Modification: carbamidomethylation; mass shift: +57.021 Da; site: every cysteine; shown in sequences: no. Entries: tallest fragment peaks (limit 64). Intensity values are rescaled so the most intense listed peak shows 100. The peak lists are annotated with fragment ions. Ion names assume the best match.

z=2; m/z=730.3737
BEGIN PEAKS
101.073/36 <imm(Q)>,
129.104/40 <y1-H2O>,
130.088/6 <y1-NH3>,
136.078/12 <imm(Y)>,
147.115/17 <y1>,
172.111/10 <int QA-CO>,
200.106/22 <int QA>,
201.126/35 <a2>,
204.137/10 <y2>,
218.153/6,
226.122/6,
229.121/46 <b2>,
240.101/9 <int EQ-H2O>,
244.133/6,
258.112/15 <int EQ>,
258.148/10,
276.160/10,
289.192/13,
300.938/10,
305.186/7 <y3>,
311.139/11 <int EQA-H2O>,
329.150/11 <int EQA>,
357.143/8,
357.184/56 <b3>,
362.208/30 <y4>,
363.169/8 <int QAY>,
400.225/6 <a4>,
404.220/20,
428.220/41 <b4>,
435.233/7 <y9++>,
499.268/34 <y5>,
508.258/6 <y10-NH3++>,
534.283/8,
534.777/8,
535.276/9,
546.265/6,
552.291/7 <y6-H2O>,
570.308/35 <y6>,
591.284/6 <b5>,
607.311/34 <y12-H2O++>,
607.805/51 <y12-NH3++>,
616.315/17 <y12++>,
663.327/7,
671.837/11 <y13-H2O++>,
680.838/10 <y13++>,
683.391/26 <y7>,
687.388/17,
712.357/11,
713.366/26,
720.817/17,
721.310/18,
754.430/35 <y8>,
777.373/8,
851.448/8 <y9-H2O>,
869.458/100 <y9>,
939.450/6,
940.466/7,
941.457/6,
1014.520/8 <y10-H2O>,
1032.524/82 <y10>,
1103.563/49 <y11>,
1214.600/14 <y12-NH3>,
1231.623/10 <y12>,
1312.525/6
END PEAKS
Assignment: VEQAYN(deam)AIAHGTGK, almost certain
Mods: deamidation on N6
Calculated mass: 1458.7103 Da
Precursor error: +15.4 ppm
Bonds covered: 13 of 13
Observed mass: 1458.733 Da
Order not fixed by the main ion series: none

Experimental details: Sample details: material: bacterial cells; medium: meat simulation medium; time: exponential growth phase. Peptides were generated by digestion with trypsin. Acquisition: HCD on Q Exactive HF-X.